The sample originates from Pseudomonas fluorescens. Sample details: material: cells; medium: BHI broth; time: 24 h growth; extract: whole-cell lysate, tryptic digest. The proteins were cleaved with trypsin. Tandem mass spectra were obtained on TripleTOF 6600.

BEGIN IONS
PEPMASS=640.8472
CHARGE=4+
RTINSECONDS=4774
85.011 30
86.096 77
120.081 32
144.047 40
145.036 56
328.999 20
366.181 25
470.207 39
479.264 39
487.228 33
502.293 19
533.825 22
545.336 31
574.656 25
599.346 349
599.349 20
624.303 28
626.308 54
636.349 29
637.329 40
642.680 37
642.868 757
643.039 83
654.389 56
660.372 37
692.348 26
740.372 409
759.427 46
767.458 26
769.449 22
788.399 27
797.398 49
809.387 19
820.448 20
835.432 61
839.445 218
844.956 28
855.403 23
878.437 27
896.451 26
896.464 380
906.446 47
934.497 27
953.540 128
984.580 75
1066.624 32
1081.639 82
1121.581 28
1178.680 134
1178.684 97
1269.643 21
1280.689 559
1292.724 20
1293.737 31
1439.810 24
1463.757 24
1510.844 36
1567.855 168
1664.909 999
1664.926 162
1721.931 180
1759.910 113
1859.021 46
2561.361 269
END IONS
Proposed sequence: VEHLFNVGPGAFNPPPKVDSAIVR [0.99]
Elemental formula: C118H182N32O32; Monoisotopic mass: 2559.3598 Da; Precursor error: -0.0 ppm; Bond coverage: 15 of 23
Labelled peaks:
  86.10 imm(L/I)
  120.08 imm(F)
  366.18 b3
  479.26 b4
  487.23 int(PGAFN)
  545.34 y5
  574.66 y17^3+
  626.31 b12-17^2+
  636.35 prec-18^4+
  660.37 y6
  740.37 b6
  759.43 y7
  839.45 b7
  878.44 b8-18
  896.46 b8
  984.58 y9
  1081.64 y10
  1121.58 b11
  1178.68 y11
  1280.69 prec^2+
  1292.72 y12
  1293.74 y12 13C
  1439.81 y13
  1510.84 y14
  1567.86 y15
  1664.91 y16
  1721.93 y17